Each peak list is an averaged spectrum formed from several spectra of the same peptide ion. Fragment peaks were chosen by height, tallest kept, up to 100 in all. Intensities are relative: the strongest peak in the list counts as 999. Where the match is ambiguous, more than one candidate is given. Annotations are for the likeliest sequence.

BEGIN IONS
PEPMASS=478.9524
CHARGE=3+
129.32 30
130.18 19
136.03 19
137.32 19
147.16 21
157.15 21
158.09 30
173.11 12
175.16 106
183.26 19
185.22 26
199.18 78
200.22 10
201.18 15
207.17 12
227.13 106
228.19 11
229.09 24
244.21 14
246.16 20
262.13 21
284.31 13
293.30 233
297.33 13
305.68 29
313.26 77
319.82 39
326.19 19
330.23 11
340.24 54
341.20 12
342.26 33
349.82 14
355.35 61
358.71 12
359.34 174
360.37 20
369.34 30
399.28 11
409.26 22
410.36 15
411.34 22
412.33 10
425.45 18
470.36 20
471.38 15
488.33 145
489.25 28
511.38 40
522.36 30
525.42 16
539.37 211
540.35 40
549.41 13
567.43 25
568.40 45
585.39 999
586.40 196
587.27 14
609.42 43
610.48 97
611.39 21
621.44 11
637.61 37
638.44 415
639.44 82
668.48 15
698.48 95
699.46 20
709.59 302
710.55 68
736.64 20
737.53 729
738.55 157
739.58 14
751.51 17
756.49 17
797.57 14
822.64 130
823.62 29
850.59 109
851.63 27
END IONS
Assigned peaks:
175.16 y(1)
293.30 y(5)^2
313.26 b(3)
319.82 b(6)^2
342.26 y(3)-17
359.34 y(3)
369.34 b(7)^2
470.36 y(4)-18
488.33 y(4)
489.25 y(4) isotope
511.38 a(5)
522.36 b(5)-17
539.37 b(5)
540.35 b(5) isotope
567.43 y(5)-18
568.40 y(5)-17
585.39 y(5)
586.40 y(5) isotope
638.44 b(6)
639.44 b(6) isotope
698.48 y(6)
699.46 y(6) isotope
737.53 b(7)
738.55 b(7) isotope
850.59 b(8)
851.63 b(8) isotope
Potential peptides: {"VGRPEVVIPELAR": 0.99}
PTMs: none; Molecular formula: C64H111N19O18; Calculated monoisotopic mass: 1433.8354 Da; Share of listed intensity explained: 70%; Bonds covered: 8 of 12; Residues the ladder does not order: V1-R3, P4-E5, L11-A12

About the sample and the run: Sample: Zea mays. Peptide fragmentation: HCD. Fragment m/z values are accurate only to about 0.5.